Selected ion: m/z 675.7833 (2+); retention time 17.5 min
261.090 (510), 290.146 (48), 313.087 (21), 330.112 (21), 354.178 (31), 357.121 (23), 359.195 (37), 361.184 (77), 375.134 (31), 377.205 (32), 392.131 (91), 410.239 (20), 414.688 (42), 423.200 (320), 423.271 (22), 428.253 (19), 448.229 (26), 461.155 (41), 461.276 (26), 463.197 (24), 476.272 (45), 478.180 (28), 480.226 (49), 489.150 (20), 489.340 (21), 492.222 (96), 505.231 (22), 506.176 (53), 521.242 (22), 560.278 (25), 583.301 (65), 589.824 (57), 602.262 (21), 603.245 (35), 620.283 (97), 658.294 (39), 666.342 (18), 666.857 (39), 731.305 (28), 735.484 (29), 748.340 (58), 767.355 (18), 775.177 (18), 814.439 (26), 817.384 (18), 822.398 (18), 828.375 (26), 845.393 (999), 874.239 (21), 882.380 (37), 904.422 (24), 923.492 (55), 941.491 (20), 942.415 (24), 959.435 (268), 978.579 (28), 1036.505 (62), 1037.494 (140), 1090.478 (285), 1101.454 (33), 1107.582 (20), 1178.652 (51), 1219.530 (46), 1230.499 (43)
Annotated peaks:
* 261.090 = b2
* 290.146 = y2
* 354.178 = internal PQQ
* 357.121 = internal EMN-H2O
* 361.184 = y3
* 375.134 = internal EMN
* 392.131 = b3
* 414.688 = y7-NH3²⁺
* 423.200 = y7²⁺
* 478.180 = a4
* 480.226 = y8²⁺
* 489.150 = b4-NH3
* 492.222 = y4
* 506.176 = b4
* 620.283 = y5
* 748.340 = y6
* 828.375 = y7-NH3
* 845.393 = y7
* 942.415 = y8-NH3
* 959.435 = y8
* 1090.478 = y9
* 1219.530 = y10
Top hit: MEMNPQQMADR (0.99)
Calculated monoisotopic mass: 1349.5526 Da | Share of listed intensity explained: 70% | Bond coverage: 9 of 10

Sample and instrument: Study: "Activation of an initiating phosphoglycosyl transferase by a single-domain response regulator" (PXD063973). The material is from Myxococcus xanthus DK 1622. Sample conditions: strain: DK1622 background; material: cells. Proteins were digested with trypsin. The measurements used Orbitrap Exploris 480 as the mass spectrometer and HCD for fragmentation.